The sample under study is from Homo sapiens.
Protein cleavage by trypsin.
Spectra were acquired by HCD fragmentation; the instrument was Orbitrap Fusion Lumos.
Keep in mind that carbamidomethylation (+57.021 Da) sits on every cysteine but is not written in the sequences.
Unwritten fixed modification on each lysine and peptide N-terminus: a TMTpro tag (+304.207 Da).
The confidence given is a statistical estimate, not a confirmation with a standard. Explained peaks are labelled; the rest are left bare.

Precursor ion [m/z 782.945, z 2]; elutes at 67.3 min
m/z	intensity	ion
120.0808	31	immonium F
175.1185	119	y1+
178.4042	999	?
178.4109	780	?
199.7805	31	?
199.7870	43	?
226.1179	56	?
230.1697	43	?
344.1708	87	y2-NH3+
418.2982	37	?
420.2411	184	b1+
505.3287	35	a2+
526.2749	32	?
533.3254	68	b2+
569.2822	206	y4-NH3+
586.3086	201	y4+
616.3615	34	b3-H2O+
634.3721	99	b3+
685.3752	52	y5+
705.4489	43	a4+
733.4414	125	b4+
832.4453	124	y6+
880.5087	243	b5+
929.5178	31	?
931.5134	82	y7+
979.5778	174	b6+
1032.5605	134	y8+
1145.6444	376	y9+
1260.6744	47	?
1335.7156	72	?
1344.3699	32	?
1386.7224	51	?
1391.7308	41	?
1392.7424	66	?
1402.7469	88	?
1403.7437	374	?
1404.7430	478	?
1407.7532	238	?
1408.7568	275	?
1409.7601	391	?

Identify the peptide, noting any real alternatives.
DITVFVPQWR
Confidence: high

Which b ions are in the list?
b1, b2, b3, b4, b5 and b6.

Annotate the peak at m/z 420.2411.
m/z 420.2411 represents b1+, namely the first residue (D), charge 1+.

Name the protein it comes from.
Protein KHNYN (KHNYN, O15037), residues 476 to 485.